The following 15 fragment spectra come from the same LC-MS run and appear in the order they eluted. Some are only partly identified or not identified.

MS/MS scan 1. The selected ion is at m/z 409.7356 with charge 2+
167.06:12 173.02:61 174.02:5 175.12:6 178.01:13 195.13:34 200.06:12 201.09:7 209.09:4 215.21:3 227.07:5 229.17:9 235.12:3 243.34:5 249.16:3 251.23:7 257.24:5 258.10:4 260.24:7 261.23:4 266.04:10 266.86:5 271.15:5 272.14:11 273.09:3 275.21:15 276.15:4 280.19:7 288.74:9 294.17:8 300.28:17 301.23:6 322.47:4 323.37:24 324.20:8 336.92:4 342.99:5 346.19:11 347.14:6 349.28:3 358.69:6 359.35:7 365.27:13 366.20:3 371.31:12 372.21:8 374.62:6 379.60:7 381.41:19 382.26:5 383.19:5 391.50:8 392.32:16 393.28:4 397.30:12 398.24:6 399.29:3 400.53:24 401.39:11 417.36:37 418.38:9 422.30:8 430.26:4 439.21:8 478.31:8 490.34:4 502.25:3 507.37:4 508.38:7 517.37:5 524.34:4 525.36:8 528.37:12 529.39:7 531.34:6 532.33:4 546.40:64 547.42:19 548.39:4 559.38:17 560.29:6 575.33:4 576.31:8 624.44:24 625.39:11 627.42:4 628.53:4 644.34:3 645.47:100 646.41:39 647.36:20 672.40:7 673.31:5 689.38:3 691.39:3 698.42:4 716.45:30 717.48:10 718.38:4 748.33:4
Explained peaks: no ion series assigned
Peptide call: unassigned

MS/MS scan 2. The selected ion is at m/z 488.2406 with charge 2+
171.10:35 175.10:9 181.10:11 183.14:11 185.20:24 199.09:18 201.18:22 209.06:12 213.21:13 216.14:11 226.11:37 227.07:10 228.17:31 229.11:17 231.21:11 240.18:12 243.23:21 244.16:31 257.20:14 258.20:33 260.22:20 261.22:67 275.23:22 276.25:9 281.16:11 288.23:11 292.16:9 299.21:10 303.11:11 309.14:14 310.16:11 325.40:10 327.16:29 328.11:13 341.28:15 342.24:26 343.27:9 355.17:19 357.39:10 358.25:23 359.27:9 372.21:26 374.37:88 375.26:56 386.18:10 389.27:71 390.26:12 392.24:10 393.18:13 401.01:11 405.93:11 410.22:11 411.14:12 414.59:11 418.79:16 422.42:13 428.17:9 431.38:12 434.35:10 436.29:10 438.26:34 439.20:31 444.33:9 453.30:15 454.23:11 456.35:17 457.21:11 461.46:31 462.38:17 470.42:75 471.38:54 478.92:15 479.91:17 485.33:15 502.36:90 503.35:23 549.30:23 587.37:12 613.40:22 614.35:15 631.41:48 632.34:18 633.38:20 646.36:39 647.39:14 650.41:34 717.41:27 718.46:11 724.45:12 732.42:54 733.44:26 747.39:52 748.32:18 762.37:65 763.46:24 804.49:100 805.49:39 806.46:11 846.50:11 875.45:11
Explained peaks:
ion	m/z
a2	216.14
b2-H2O	226.11
b2	244.16
y2-H2O	257.20
y2	275.23
b3-H2O	327.16
y3-NH3	372.21
y3	389.27
y3 isotope	390.26
y4-NH3	485.33
y4	502.36
y4 isotope	503.35
b5	587.37
y5-H2O	613.40
y5	631.41
y5 isotope	632.34
y6	732.42
y6 isotope	733.44
y7	846.50
Peptide call: ENTELNQK
Confidence: probable, 95%
Order taken from the database: Q7-K8

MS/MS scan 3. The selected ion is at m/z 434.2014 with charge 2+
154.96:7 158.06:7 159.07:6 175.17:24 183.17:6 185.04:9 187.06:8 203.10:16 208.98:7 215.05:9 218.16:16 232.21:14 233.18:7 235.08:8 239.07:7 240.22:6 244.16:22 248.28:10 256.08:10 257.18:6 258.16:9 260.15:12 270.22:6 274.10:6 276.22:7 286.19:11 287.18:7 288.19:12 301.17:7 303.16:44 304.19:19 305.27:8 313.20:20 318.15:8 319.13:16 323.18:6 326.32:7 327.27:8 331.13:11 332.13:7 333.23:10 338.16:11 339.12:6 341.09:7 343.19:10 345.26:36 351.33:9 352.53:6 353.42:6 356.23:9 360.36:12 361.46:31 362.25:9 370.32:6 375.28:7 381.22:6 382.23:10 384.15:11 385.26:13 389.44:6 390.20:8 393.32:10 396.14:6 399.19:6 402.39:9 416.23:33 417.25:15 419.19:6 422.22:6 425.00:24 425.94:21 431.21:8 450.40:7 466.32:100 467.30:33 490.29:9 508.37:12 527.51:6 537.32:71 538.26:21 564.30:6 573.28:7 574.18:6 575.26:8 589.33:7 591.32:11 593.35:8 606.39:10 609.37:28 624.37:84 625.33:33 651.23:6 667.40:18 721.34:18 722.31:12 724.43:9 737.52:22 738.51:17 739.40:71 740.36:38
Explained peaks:
ion	m/z
y1	175.17
y2	232.21
b3	244.16
y3-NH3	286.19
y3	303.16
b4-H2O	313.20
b4	331.13
y4	466.32
y4 isotope	467.30
y5	537.32
y5 isotope	538.26
y6-H2O	606.39
y6	624.37
y6 isotope	625.33
y7-H2O	721.34
y7	739.40
y7 isotope	740.36
Peptide call: GADSAYAGR
Confidence: secure, 98%
Order taken from the database: G1-A2

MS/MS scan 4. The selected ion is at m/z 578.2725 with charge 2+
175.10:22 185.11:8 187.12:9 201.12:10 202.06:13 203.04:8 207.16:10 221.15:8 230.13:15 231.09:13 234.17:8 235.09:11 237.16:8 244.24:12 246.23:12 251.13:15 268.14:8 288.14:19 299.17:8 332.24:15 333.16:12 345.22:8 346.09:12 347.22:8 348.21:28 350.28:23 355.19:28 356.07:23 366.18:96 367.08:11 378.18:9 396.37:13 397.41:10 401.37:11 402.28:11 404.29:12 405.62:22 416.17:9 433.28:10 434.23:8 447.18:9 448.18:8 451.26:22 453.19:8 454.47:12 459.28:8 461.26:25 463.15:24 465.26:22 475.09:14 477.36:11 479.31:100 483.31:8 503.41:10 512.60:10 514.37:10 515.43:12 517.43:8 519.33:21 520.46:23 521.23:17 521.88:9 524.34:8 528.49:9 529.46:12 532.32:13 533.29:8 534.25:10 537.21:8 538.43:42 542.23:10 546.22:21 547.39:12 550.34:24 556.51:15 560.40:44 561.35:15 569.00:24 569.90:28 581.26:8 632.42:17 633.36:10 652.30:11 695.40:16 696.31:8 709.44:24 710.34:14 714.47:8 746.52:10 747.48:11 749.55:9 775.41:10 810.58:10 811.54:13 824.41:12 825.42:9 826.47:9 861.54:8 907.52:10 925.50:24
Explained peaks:
ion	m/z
y1	175.10
b2	231.09
y2	288.14
b3	346.09
y3	401.37
b4	447.18
y4	538.43
y6	709.44
y6 isotope	710.34
y8-H2O	907.52
y8	925.50
Peptide call: DDDTGNHIIR
Confidence: secure, 98%
Order taken from the database: G5-N6

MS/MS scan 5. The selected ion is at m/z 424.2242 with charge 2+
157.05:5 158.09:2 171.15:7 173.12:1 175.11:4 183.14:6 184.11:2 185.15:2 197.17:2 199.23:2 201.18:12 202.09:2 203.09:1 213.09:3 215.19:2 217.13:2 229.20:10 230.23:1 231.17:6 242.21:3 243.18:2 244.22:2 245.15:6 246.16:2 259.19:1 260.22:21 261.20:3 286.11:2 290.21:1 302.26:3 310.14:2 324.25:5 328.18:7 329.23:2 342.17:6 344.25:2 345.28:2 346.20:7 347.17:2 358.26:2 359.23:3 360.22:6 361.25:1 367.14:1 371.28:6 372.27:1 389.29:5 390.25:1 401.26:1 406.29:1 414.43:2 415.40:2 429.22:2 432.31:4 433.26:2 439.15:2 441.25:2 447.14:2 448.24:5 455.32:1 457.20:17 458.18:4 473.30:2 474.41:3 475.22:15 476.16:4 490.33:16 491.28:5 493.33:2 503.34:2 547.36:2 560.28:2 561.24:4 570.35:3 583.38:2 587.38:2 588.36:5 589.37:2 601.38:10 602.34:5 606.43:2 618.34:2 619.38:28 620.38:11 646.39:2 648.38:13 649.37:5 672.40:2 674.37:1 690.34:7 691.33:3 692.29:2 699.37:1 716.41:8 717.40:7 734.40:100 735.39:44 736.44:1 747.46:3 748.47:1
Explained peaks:
ion	m/z
a2	201.18
b2	229.20
y2-H2O	242.21
y2	260.22
y3-H2O	371.28
y3	389.29
y3 isotope	390.25
y4	490.33
y4 isotope	491.28
b5-H2O	570.35
b5	588.36
b5 isotope	589.37
y5-H2O	601.38
y5	619.38
y5 isotope	620.38
y6-H2O	716.41
y6	734.40
y6 isotope	735.39
Peptide call: IDETELK
Confidence: favoured, 80%

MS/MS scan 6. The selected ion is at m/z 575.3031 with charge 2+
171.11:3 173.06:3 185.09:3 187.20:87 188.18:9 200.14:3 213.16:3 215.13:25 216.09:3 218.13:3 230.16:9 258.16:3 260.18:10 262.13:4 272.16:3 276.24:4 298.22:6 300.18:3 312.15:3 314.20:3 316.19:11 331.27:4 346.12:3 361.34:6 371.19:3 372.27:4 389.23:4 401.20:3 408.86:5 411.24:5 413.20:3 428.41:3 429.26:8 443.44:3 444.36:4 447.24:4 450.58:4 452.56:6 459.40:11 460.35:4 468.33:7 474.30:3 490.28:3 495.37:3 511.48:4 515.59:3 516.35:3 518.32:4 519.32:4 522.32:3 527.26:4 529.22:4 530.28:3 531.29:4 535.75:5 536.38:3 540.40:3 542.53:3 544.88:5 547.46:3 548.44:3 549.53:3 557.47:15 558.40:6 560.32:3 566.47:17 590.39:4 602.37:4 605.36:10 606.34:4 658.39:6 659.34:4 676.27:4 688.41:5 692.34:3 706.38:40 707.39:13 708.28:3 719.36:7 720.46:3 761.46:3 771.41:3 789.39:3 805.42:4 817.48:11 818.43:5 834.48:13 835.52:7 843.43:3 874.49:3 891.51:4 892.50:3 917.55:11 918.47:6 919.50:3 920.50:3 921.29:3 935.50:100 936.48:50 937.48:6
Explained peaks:
ion	m/z
a2	187.20
b2	215.13
y2	260.18
b3-H2O	298.22
b3	316.19
y3-NH3	372.27
y3	389.23
y8-H2O(2+)	459.40
y4	518.32
b5-H2O	527.26
p-H2O(2+)	566.47
y5	605.36
y5 isotope	606.34
y6-H2O	688.41
y6	706.38
y6 isotope	707.39
b7	761.46
y7-NH3	817.48
y7-NH3 isotope	818.43
y7	834.48
y7 isotope	835.52
y8-H2O	917.55
y8	935.50
y8 isotope	936.48
Peptide call: TITQTSEELK
Confidence: secure, 98%
Order taken from the database: T1-I2, L9-K10

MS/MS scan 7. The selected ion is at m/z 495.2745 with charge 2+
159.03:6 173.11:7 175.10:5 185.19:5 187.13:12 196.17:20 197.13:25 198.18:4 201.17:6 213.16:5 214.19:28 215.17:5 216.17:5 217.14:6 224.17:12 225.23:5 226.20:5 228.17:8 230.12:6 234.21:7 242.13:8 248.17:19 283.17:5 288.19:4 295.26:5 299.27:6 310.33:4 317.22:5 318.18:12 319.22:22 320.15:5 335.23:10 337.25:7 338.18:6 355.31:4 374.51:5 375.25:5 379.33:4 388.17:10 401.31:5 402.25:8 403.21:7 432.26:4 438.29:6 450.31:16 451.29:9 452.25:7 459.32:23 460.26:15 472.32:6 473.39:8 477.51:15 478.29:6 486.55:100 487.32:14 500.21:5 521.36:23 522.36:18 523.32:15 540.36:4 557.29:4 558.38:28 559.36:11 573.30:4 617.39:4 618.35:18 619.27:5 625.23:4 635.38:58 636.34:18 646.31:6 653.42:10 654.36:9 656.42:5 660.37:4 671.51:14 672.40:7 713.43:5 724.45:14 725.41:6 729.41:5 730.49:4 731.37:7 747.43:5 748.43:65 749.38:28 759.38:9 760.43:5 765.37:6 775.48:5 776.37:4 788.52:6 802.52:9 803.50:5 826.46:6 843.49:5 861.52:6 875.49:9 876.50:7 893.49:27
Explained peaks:
ion	m/z
a2	214.19
b2-H2O	224.17
b2	242.13
y2	248.17
y6(2+)	318.18
y3	319.22
b3-H2O	337.25
b3	355.31
y4-H2O	432.26
y4	450.31
p-H2O(2+)	486.55
y5	521.36
b5	540.36
y6-H2O	617.39
y6-NH3	618.35
y6-NH3 isotope	619.27
y6	635.38
y6 isotope	636.34
b6-H2O	653.42
b6	671.51
b6 isotope	672.40
b7-H2O	724.45
y7	748.43
y7 isotope	749.38
b8-NH3	826.46
y8	861.52
Peptide call: QIINAMATK
Confidence: secure, 99%
Order taken from the database: T8-K9

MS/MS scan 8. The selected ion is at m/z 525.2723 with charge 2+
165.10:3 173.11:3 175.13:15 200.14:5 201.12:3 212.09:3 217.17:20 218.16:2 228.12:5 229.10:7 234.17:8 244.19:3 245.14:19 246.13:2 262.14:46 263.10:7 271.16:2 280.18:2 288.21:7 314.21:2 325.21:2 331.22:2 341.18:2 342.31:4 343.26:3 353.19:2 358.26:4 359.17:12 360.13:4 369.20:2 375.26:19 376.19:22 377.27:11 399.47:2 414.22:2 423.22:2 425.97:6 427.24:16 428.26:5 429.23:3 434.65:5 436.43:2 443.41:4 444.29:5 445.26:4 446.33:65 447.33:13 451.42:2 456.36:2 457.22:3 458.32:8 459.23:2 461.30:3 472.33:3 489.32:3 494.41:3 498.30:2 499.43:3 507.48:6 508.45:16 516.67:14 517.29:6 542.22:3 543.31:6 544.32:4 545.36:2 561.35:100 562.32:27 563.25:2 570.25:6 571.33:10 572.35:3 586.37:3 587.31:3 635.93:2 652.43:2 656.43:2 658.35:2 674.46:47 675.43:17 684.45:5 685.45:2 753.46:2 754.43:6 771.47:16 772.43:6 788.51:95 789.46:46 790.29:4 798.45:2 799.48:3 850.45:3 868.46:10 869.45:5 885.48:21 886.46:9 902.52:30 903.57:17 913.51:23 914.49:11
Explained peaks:
ion	m/z
y1	175.13
a2	234.17
b2-H2O	244.19
b2-NH3	245.14
b2	262.14
y2	288.21
b3-NH3	359.17
b3-NH3 isotope	360.13
y3	375.26
b3	376.19
y4	446.33
y4 isotope	447.33
a4	461.30
b4-NH3	472.33
b4	489.32
y5-H2O	543.31
y5	561.35
y5 isotope	562.32
b5-H2O	586.37
y6-H2O	656.43
b6-NH3	658.35
y6	674.46
y7-NH3	771.47
y7-NH3 isotope	772.43
y7	788.51
y7 isotope	789.46
y8-NH3	885.48
y8-NH3 isotope	886.46
y8	902.52
y8 isotope	903.57
Peptide call: FNNLDASLR
Confidence: secure, 99%
Order taken from the database: none

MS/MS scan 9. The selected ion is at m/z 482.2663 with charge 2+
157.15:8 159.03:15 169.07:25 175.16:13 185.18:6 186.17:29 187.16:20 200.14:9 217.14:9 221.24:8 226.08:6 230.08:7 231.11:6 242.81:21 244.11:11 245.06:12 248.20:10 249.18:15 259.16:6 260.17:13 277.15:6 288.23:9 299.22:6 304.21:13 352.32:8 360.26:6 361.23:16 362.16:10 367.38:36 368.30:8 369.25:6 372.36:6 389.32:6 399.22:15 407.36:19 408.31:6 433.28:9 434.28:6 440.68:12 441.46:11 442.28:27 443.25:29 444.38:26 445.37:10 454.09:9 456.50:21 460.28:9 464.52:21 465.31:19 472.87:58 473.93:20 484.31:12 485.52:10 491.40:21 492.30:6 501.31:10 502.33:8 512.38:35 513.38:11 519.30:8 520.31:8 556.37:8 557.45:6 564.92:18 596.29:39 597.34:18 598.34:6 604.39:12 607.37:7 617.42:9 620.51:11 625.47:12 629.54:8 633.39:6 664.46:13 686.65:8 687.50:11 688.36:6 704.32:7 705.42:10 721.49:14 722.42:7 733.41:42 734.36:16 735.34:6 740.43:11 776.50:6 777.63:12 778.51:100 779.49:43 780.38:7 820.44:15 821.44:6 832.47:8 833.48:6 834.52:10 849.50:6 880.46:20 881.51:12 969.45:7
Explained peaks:
ion	m/z
b2-NH3	169.07
b2	186.17
b3-NH3	226.08
y2	260.17
y3-H2O	389.32
y3	407.36
y3 isotope	408.31
p-H2O(2+)	472.87
y5	607.37
y6	664.46
b8	704.32
y7	721.49
y7 isotope	722.42
y8	778.51
y8 isotope	779.49
Peptide call: GQGGGSLFIK
Confidence: probable, 95%
Order taken from the database: G1-Q2, S6-L7, I9-K10

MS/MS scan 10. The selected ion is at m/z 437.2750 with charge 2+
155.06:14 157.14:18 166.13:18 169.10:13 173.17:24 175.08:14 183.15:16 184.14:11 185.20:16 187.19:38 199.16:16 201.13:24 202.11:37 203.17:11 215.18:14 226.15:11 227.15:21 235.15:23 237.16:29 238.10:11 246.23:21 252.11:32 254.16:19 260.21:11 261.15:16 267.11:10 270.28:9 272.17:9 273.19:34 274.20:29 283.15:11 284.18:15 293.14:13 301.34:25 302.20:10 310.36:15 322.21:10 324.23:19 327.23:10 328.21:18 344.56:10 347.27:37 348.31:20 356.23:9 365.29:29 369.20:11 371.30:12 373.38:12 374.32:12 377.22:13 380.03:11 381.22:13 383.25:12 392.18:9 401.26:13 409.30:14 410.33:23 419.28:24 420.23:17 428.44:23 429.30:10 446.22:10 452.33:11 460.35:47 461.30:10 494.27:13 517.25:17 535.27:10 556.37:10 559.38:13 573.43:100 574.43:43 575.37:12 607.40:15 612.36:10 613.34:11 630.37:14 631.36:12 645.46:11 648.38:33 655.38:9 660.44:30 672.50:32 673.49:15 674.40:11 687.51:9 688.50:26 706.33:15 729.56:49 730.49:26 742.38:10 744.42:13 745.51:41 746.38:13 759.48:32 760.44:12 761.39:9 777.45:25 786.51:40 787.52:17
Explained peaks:
ion	m/z
b3	202.11
y2	246.23
b4-H2O	283.15
y3	347.27
p-H2O(2+)	428.44
y4	460.35
y4 isotope	461.30
y5	573.43
y5 isotope	574.43
y6	672.50
y6 isotope	673.49
y7	729.56
y7 isotope	730.49
y8	786.51
y8 isotope	787.52
Peptide call: SGGVLLTVK
Confidence: probable, 90%
Order taken from the database: V8-K9

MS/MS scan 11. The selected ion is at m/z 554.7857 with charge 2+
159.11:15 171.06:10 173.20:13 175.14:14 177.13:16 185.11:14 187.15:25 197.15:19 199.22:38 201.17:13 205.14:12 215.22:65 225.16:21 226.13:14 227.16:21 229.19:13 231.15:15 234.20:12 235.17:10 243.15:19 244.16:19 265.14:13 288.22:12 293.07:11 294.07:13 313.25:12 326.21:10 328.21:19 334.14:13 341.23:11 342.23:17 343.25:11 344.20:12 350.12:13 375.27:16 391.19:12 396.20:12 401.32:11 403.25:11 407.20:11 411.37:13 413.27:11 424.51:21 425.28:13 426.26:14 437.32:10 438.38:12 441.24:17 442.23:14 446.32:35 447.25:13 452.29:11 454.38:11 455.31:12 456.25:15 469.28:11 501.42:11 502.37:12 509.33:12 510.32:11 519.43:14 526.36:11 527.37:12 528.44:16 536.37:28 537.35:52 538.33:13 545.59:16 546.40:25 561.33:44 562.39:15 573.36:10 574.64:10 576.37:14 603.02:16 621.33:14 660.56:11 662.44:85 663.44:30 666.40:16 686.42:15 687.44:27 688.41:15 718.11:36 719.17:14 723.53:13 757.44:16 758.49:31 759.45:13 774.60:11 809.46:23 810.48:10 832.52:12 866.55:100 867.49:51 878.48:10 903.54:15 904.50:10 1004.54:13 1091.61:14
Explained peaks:
ion	m/z
y1	175.14
a2	215.22
b2-H2O	225.16
b2	243.15
y2	288.22
y3	375.27
y4	446.32
b4	447.25
y5	561.33
y5 isotope	562.39
y6	662.44
y7	809.46
y7 isotope	810.48
y8	866.55
y8 isotope	867.49
Peptide call: ELGFTDASLR
Confidence: secure, 98%
Order taken from the database: E1-L2

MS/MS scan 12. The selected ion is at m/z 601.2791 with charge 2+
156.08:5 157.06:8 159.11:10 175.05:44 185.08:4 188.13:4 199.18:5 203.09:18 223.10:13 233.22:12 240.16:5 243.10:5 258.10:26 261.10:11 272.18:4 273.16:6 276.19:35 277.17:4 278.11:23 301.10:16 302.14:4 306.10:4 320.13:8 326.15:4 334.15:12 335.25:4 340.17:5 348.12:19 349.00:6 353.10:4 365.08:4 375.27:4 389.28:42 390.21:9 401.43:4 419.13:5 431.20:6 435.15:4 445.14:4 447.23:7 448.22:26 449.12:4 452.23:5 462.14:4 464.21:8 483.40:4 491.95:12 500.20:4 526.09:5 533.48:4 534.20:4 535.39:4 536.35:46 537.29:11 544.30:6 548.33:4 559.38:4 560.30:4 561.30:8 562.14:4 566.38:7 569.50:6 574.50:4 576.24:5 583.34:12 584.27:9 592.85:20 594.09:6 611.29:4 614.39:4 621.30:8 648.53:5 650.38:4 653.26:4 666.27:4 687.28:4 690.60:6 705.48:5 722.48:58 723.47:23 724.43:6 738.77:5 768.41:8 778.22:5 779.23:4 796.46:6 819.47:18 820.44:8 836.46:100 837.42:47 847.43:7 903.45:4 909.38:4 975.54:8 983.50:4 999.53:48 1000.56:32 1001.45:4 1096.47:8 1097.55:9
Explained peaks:
ion	m/z
W immonium	159.11
a2	175.05
b2-H2O	185.08
b2	203.09
y2-H2O	258.10
y2	276.19
b3-H2O	348.12
y3	389.28
y3 isotope	390.21
a4	452.23
b4-H2O	462.14
y4	536.35
y4 isotope	537.29
b5	666.27
y5	722.48
y5 isotope	723.47
y6-NH3	819.47
y6-NH3 isotope	820.44
y6	836.46
y6 isotope	837.42
b7-NH3	909.38
y7	999.53
y7 isotope	1000.56
Peptide call: DSYNWFIEK
Confidence: probable, 95%
Order taken from the database: D1-S2, E8-K9

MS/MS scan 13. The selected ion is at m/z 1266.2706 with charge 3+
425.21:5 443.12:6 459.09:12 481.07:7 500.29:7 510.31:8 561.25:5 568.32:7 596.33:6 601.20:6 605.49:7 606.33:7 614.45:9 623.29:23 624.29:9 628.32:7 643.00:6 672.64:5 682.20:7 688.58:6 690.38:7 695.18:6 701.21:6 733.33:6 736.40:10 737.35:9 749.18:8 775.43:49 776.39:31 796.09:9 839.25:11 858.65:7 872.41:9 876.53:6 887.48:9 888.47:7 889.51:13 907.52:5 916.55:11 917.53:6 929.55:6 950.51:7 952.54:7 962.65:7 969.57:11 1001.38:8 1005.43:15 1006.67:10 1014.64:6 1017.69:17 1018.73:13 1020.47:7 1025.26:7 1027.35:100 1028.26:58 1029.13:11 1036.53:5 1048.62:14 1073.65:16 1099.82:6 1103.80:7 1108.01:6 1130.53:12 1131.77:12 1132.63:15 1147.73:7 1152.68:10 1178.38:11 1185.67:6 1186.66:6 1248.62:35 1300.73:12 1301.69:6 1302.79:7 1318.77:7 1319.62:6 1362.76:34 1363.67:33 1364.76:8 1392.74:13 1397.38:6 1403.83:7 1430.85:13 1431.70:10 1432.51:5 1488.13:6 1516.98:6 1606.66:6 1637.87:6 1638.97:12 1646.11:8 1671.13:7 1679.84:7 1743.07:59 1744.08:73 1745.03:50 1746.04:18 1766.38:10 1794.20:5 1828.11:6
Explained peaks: no ion series assigned
Peptide call: not identified

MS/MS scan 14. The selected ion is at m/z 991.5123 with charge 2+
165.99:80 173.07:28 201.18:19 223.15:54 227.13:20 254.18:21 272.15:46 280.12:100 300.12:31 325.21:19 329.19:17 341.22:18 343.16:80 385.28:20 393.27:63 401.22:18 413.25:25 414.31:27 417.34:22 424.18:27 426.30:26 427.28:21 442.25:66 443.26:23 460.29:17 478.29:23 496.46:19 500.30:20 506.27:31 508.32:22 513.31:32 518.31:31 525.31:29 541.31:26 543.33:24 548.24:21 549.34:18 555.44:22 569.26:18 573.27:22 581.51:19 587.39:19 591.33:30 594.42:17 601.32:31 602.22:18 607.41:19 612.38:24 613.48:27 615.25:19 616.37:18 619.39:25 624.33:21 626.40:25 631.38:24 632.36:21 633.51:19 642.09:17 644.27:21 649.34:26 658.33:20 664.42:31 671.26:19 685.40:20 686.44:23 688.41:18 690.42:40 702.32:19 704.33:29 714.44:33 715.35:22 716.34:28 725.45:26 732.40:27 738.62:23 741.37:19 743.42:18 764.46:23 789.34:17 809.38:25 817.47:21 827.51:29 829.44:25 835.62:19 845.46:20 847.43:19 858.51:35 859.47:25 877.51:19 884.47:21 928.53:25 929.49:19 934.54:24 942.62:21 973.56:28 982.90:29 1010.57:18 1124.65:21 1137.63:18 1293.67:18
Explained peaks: no ion series assigned
Peptide call: no peptide assigned

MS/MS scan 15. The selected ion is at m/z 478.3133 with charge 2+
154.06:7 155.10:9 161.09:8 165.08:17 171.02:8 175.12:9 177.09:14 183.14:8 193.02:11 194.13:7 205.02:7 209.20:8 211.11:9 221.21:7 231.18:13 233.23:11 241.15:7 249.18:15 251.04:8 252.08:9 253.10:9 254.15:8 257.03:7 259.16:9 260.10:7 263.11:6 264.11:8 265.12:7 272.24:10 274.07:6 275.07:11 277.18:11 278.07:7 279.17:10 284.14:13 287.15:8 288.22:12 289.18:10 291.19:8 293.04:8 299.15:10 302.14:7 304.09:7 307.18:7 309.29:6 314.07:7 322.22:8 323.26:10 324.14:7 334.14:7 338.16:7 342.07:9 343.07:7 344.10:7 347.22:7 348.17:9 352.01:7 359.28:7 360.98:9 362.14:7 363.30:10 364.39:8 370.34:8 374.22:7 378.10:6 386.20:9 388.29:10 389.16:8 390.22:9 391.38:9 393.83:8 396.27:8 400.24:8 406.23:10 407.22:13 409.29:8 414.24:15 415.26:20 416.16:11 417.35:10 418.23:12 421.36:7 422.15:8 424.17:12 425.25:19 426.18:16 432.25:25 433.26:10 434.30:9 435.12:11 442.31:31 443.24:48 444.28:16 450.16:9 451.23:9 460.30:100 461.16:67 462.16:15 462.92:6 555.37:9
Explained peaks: no ion series assigned
Peptide call: not identified

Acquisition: Recorded for this sample: organism: enrichment culture (Acetobacterium wieringae and Comamonas sp.); material: cells; medium: H2/bicarbonate minimal medium; treatment: no isoprene; time: 10 days. Proteins were cut into peptides with trypsin. Spectra were recorded on Orbitrap Fusion Lumos using HCD fragmentation. Low-resolution MS/MS; allow 0.5 m/z on fragment masses.